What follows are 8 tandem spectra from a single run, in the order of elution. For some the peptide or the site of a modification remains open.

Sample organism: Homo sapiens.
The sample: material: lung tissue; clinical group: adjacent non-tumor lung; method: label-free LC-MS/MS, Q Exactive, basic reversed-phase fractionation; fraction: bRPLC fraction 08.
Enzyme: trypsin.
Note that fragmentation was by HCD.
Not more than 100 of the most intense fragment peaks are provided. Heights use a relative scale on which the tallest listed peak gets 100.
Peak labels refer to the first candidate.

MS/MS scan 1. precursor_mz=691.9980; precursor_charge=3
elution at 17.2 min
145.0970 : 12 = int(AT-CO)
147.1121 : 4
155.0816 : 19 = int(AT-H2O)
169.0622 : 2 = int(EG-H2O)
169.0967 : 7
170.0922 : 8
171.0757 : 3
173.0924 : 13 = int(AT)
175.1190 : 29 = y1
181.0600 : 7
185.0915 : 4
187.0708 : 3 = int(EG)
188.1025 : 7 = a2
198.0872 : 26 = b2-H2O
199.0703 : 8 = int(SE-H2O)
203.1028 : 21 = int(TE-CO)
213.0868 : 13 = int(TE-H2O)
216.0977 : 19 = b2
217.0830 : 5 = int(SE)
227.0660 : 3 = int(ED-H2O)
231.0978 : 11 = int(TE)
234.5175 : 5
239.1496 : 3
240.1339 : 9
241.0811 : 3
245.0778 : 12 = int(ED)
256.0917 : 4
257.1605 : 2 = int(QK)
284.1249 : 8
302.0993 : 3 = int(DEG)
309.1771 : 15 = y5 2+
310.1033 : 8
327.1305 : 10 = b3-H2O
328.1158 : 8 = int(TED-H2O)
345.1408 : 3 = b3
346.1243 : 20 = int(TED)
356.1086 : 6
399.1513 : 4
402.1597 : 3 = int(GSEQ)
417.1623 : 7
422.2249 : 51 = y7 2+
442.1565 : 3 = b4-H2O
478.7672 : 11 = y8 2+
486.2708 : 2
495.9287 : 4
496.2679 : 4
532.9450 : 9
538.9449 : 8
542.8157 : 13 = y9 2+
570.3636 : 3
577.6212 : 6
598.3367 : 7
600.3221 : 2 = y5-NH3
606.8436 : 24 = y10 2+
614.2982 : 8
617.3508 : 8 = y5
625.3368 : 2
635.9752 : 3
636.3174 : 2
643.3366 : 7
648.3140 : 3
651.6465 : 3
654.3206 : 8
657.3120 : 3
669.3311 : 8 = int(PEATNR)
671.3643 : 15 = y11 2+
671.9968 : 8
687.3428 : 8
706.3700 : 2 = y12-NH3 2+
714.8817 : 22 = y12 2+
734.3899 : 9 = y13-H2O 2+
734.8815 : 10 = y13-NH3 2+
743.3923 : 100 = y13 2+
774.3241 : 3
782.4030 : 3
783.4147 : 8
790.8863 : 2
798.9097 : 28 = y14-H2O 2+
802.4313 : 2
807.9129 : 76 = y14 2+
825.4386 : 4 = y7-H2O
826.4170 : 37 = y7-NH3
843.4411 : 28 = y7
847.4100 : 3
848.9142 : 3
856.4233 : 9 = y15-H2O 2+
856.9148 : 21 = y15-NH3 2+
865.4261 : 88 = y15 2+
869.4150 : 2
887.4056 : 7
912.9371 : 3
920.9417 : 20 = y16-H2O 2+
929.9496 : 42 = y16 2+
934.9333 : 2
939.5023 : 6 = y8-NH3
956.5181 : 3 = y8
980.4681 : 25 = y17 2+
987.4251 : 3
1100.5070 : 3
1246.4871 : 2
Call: [Carbamyl]-ATEDEGSEQKIPEATNRR - very high, 99%
Chemical formula: C82H136N28O35; Order not fixed by the main ion series: P12-E13, A14-R17

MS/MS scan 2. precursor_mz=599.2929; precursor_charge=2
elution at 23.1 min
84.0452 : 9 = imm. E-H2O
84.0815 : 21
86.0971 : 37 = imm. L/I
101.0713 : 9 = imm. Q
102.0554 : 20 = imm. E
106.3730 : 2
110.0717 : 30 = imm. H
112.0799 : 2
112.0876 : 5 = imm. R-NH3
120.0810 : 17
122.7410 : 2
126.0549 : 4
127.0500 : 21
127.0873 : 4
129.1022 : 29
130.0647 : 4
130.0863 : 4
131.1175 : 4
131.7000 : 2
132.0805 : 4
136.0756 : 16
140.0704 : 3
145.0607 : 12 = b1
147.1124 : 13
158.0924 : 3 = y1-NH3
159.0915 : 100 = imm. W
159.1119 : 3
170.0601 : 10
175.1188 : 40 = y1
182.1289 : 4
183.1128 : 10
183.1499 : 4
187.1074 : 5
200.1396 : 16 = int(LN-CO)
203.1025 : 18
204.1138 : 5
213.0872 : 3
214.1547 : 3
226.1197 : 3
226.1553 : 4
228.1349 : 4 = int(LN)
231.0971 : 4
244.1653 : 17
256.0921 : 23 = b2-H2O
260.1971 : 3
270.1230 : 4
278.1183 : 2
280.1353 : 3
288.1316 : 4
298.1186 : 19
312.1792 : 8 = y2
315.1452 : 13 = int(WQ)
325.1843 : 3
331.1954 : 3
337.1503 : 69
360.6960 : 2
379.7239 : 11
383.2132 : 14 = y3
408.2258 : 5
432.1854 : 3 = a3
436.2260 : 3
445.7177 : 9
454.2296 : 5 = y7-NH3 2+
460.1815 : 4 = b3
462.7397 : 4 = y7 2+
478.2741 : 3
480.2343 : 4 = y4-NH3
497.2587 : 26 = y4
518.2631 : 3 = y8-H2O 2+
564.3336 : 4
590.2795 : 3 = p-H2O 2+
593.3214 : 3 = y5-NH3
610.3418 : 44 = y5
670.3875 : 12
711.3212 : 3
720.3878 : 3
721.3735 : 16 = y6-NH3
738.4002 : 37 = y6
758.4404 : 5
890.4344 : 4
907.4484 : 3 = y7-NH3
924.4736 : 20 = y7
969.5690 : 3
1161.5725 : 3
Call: [Carbamyl]-TEWQLNAHR - very high, 99%
Chemical formula: C51H76N18O16; Order not fixed by the main ion series: none

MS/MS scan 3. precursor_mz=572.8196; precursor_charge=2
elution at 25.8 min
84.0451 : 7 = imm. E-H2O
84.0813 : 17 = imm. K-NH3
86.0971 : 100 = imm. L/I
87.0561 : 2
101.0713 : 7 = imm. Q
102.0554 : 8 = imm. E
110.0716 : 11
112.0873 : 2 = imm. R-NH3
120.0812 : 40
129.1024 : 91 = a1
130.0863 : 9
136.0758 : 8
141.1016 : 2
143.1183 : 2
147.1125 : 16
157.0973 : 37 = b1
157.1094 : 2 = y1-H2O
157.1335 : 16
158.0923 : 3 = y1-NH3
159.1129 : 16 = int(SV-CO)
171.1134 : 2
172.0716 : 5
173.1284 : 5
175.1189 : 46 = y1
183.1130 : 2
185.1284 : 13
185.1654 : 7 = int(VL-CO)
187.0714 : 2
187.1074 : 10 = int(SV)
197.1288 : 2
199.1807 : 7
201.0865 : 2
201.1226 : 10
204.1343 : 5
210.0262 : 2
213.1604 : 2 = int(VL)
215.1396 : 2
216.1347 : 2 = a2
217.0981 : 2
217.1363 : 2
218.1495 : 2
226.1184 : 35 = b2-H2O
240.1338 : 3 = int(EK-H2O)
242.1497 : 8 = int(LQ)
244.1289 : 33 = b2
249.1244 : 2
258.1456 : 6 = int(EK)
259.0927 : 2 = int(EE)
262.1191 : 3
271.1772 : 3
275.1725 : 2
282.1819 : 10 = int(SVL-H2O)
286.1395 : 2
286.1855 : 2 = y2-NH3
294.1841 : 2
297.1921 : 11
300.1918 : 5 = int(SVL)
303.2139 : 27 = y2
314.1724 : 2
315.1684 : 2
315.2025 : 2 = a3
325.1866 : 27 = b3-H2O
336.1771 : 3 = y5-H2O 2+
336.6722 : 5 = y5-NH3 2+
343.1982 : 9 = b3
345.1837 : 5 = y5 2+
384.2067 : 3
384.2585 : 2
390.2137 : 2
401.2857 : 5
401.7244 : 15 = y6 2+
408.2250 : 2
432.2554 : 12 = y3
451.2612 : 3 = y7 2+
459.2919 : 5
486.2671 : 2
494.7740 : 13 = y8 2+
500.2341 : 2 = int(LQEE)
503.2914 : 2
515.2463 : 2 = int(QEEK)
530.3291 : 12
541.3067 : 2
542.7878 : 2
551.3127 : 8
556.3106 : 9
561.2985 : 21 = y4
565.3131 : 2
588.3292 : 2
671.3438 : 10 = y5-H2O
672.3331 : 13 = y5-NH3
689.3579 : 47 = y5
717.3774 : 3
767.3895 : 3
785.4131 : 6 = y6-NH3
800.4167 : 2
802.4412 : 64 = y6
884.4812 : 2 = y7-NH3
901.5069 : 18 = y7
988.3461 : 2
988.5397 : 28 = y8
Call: [Carbamyl]-ISVLQEEKR - low, 50%; or [Carbamyl]-LSVLQEEKR - low, 50%

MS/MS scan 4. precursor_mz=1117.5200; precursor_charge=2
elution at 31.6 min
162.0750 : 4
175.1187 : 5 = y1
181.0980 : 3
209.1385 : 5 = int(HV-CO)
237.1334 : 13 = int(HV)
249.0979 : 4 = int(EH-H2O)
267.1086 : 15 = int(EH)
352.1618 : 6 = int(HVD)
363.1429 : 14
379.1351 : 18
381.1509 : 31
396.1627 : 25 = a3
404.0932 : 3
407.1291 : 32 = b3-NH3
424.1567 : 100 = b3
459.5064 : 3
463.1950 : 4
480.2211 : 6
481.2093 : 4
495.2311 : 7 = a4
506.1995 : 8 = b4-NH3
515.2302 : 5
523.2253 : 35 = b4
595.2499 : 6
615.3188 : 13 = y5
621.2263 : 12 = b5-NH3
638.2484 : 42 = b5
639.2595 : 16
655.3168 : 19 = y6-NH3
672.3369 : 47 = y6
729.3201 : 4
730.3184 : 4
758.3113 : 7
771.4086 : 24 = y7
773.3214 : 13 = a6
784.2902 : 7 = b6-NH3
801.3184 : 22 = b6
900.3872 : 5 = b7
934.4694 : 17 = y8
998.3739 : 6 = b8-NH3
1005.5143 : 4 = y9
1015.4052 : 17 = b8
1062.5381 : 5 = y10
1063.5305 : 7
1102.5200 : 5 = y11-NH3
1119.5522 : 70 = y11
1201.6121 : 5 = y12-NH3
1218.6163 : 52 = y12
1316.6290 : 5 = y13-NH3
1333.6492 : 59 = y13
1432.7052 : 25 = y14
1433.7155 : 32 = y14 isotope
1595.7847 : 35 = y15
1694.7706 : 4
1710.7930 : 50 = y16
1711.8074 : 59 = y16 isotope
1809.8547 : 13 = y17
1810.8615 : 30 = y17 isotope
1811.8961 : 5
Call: [Carbamyl]-NEHVDYVDVGGAYVGPTQNR via the M+1 peak - high, 90%
Chemical formula: C95H141N29O34; Order not fixed by the main ion series: N1-H3, P16-N19

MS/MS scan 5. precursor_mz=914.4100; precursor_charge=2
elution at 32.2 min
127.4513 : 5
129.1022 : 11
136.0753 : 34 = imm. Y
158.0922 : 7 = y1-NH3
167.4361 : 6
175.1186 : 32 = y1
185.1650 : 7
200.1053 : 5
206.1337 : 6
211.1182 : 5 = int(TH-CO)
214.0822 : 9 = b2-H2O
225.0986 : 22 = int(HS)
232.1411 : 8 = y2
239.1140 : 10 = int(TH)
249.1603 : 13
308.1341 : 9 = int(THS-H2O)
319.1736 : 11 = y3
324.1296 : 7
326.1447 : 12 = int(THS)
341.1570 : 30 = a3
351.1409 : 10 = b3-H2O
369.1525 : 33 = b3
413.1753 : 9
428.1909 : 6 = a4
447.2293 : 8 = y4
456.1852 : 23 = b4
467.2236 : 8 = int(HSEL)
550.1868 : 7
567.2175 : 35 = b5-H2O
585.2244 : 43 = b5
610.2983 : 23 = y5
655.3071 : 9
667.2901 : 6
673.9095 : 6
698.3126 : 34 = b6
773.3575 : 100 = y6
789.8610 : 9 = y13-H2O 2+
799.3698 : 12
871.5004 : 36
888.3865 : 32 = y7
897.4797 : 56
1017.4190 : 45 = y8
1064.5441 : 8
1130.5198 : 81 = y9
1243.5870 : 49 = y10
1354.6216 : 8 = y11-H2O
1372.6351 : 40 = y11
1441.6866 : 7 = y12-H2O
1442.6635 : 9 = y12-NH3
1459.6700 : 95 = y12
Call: [Carbamyl]-STHSELLEDYYQSGR - very high, 99%
Chemical formula: C77H114N22O30; Order not fixed by the main ion series: S1-H3

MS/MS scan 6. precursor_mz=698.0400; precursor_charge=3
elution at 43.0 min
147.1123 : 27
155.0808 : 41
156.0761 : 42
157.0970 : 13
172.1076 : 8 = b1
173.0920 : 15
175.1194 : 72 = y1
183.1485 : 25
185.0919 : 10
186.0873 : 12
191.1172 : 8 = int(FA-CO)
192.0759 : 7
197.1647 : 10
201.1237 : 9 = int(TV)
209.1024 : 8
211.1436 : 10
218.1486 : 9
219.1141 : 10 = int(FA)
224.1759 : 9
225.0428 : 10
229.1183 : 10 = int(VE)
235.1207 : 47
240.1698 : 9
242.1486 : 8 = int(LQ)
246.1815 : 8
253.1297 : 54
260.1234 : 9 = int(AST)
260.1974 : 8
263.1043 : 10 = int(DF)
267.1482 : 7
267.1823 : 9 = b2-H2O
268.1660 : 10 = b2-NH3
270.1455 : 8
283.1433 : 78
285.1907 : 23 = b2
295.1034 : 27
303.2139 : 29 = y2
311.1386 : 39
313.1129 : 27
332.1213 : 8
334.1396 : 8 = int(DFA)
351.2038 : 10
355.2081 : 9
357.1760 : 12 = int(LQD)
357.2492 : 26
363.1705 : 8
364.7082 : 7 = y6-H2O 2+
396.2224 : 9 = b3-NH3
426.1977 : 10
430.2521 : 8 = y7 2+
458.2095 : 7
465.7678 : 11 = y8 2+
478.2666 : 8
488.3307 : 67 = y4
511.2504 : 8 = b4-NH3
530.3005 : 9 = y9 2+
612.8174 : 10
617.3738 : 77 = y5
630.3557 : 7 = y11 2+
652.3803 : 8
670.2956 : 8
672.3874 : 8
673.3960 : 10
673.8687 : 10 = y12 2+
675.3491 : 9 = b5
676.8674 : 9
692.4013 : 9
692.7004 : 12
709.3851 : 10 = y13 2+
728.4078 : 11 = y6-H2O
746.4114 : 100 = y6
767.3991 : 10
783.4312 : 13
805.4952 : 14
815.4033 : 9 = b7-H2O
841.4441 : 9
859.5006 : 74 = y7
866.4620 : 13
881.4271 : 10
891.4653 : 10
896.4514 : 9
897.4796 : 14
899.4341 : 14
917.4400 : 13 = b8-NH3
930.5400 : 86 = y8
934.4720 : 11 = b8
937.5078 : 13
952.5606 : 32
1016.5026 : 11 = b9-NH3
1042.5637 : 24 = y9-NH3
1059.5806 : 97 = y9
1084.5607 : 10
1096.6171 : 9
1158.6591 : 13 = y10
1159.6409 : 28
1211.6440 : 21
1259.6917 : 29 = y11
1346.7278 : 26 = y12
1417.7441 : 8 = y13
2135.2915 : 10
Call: [Carbamyl]-KLQDFASTVEALEEGKKR - very high, 99%
Chemical formula: C90H150N26O31; Order not fixed by the main ion series: Q3-F5, G15-K16

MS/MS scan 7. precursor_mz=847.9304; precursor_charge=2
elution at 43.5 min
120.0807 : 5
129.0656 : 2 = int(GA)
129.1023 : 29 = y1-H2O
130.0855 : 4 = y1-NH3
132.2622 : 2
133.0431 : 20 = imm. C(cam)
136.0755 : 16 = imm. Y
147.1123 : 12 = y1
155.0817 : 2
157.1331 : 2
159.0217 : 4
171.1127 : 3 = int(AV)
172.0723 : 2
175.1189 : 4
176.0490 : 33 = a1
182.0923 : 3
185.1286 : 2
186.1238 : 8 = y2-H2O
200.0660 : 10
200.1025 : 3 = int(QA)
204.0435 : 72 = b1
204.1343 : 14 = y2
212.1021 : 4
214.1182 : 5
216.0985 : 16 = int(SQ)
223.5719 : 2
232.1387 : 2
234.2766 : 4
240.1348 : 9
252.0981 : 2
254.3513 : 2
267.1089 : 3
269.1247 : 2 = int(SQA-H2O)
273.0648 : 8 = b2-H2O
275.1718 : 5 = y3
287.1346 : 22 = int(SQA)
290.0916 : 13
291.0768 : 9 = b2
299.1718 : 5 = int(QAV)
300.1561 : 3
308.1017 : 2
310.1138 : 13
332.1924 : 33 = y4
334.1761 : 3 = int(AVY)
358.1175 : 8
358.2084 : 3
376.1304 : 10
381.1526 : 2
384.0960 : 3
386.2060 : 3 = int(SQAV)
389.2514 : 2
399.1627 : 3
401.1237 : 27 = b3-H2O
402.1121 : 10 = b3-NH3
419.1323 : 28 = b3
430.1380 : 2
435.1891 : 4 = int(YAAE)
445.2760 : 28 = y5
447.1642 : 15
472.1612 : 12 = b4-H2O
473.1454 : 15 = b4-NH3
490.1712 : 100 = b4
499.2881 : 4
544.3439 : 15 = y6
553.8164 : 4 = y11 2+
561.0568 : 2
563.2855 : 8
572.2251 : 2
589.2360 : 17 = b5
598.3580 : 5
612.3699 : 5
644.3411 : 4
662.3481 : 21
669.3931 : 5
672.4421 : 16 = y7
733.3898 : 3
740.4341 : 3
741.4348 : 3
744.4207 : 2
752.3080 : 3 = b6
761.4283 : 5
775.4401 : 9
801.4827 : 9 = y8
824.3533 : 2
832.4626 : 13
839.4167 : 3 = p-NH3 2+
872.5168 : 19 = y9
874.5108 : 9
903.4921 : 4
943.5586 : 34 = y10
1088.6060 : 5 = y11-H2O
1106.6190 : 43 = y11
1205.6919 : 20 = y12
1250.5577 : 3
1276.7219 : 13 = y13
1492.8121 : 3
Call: [Carbamyl]-C[Carbamidomethyl]SQAVYAAEKVIGAGK - very high, 99%
Chemical formula: C72H119N21O24S; Order not fixed by the main ion series: none

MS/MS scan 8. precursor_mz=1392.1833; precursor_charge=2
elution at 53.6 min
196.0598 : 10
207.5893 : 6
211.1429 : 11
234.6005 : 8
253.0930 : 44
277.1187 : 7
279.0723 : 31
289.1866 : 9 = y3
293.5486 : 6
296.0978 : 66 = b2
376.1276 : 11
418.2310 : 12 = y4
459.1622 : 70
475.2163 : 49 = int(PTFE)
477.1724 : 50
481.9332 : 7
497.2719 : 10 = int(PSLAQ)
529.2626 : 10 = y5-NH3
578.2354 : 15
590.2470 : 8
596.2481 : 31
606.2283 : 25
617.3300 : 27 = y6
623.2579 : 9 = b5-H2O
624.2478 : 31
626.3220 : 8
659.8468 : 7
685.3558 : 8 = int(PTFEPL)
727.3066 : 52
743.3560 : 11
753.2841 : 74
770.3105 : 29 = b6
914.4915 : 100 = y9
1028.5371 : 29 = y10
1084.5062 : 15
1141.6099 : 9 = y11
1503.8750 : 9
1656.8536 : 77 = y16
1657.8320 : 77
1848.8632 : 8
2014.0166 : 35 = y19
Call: [Carbamyl]-HDPTFEPLFPSETTLNPSLAQEAAK - high, 90%
Chemical formula: C124H187N31O42; Order not fixed by the main ion series: H1-D2, P3-E6, P7-F9, P10-T14, P17-L19, A20-Q21, A23-K25